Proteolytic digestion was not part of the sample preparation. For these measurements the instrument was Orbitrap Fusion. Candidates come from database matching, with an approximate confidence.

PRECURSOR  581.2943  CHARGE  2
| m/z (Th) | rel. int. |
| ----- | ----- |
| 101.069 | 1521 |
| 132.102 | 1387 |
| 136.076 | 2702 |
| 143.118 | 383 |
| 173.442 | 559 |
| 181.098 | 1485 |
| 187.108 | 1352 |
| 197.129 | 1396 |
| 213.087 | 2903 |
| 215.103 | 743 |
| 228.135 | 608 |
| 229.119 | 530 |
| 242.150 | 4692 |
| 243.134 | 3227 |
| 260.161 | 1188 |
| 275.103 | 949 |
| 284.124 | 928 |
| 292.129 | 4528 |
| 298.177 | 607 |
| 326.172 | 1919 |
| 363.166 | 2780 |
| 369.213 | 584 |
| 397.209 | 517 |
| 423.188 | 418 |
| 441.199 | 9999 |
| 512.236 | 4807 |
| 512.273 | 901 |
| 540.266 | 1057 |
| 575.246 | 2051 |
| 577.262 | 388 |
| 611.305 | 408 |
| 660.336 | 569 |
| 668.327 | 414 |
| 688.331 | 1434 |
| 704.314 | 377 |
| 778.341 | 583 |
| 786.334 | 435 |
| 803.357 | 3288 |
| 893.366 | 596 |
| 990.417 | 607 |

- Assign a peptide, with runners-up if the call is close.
  YQAPDIDVQL
Match confidence: 0.99
Other possibilities: none in contention

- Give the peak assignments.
  * 441.199 = int. PDID
* 242.150 = y_2-H2O
* 292.129 = b_2
* 803.357 = b_7
* 243.134 = y_2-NH3
* 363.166 = b_3
* 136.076 = imm. Y
* 575.246 = b_5
* 326.172 = int. PDI
* 688.331 = b_6
* 132.102 = y_1
* 260.161 = y_2
* 540.266 = int. PDIDV
* 275.103 = b_2-NH3
* 284.124 = int. APD
* 660.336 = a_6
* 397.209 = int. APDI
* 786.334 = b_7-NH3
* 668.327 = int. PDIDVQ

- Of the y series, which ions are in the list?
  y1 and y2.